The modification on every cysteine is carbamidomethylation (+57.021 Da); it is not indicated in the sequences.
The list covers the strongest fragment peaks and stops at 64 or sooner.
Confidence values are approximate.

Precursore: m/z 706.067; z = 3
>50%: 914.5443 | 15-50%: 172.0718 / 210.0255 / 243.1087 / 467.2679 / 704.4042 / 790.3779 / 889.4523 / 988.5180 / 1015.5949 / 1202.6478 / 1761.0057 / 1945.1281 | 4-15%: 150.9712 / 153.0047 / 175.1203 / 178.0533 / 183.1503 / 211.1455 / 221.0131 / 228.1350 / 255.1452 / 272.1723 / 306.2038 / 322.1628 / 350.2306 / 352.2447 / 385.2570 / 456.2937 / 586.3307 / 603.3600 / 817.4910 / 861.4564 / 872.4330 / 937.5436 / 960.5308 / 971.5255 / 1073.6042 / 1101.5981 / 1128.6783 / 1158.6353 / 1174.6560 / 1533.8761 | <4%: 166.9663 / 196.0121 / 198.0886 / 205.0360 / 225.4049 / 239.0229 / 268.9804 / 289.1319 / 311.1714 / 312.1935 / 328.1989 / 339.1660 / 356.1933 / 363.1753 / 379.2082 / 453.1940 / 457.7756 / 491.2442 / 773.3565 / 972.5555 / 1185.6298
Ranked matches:
* M(ox)LVSGAGDIKLTKDGNVLLR - possible
Measured neutral mass: 2115.179 Da
Labelled peaks: 175.12 [y1] | 914.54 [y8] | 457.78 [y8 2+] | 1015.59 [y9] | 1128.68 [y10] | 988.52 [b10] | 1101.60 [b11] | 1202.65 [b12] | 1185.63 [b12-NH3] | 1073.60 [a11] | 1174.66 [a12]

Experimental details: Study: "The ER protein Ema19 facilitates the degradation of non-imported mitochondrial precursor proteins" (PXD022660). Species listed for the study: Chlamydomonas reinhardtii and Saccharomyces cerevisiae. Digestion of the proteins employed trypsin. What were the spectra measured on? Q Exactive HF. Fragment peaks have been charge-reduced to 1+ wherever their charge could be determined.